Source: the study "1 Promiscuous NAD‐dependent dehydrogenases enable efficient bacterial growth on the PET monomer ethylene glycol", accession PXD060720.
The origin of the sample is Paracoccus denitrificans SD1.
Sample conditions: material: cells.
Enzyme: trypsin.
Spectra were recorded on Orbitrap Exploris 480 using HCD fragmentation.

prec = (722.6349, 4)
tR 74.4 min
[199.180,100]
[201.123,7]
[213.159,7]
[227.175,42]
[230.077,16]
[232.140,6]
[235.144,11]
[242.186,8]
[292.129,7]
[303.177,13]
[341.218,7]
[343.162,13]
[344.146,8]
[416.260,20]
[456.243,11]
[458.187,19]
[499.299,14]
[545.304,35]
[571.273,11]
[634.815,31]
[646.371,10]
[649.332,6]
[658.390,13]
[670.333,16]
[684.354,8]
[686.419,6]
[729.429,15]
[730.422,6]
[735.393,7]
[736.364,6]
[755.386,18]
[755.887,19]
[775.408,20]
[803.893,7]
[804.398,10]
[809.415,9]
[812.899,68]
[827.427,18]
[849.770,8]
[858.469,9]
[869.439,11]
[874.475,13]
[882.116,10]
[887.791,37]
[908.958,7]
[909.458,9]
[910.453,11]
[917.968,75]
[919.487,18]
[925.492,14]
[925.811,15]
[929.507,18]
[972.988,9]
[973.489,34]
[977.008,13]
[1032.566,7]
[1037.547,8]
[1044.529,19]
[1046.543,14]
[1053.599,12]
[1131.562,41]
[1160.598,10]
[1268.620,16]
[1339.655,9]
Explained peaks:
| m/z | ion |
|---|---|
| 199.180 | a2 |
| 227.175 | b2 |
| 230.077 | int(ND) |
| 232.140 | y2 |
| 242.186 | int(LK) |
| 303.177 | y3 |
| 341.218 | b3 |
| 343.162 | int(LND) |
| 344.146 | int(DLD) |
| 416.260 | y4 |
| 456.243 | b4 |
| 458.187 | int(NDLD) |
| 545.304 | y5 |
| 634.815 | y12(2+) |
| 658.390 | y6 |
| 670.333 | y13(2+) |
| 684.354 | b6 |
| 729.429 | y7 |
| 735.393 | y21(3+) |
| 755.386 | y15(2+) |
| 755.887 | y15(2+)+i |
| 803.893 | y16-H2O(2+) |
| 804.398 | y16-H2O(2+)+i |
| 812.899 | y16(2+) |
| 849.770 | y24(3+) |
| 858.469 | y8 |
| 869.439 | y17(2+) |
| 887.791 | y25(3+) |
| 908.958 | y18-H2O(2+) |
| 909.458 | y18-NH3(2+) |
| 917.968 | y18(2+) |
| 929.507 | y9 |
| 972.988 | y19-H2O(2+) |
| 973.489 | y19-NH3(2+) |
| 1044.529 | y10 |
| 1053.599 | b9 |
| 1131.562 | y11 |
| 1268.620 | y12 |
| 1339.655 | y13 |
Likeliest peptide: LLNDLDLKQPIN[Deamidated]GIAHSDAEAIEIAGR 0.98
PTMs: deamidation on N12
Chemical formula: C125H207N35O43
Mass error: +0.6 ppm
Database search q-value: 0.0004
Measured neutral mass: 2886.510 Da